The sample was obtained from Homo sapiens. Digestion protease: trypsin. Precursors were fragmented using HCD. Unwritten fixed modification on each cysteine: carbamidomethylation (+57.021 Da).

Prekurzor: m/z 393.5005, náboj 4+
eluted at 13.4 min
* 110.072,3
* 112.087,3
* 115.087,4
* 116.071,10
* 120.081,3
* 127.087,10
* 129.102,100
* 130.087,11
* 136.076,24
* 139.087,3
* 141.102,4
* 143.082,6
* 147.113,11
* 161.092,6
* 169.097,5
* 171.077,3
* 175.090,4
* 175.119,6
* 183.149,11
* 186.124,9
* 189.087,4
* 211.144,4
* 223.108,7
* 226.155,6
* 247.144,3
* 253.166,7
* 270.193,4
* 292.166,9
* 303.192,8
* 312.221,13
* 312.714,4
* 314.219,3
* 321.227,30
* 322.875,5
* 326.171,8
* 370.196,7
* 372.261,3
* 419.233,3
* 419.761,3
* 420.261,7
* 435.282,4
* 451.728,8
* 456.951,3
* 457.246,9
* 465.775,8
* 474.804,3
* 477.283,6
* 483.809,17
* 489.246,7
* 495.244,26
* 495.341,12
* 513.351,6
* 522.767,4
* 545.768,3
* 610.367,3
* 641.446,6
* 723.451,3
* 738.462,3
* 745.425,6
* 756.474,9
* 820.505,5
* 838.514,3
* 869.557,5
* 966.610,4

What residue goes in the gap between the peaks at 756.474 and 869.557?
Observed difference: 113.083. Matching residue: leucine or isoleucine (L/I). Residue mass: 113.084.

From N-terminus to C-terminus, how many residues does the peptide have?
It has 13 residues.

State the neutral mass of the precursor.
The expression (m/z − 1.00728) × 4 evaluates to 1569.973 Da.

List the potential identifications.
GKKYKPLDLRPKK (0.99)

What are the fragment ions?
  112.087 R-NH3 immonium
  129.102 y1-H2O+
  130.087 y1-NH3+
  136.076 Y immonium
  147.113 y1+
  169.097 b2-NH3+
  186.124 b2+
  303.192 b5++
  312.714 y5-NH3++
  314.219 b3+
  321.227 y5++
  322.875 y8+++
  326.171 int. PLD
  372.261 y3+
  420.261 int. KKY
  435.282 y7++
  465.775 b8++
  474.804 y8-H2O++
  477.283 b4+
  483.809 y8++
  495.341 int. LRPK
  641.446 y5+
  738.462 y6-H2O+
  756.474 y6+
  869.557 y7+
  966.610 y8+

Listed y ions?
y1, y3, y5, y6, y7 and y8.

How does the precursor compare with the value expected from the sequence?
Calc. m/z 393.5002, error +0.6 ppm.

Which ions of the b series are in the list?
b2, b3, b4, b5 and b8.

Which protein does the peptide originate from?
Large ribosomal subunit protein uL29 (RPL35, P42766), residues 75 to 87.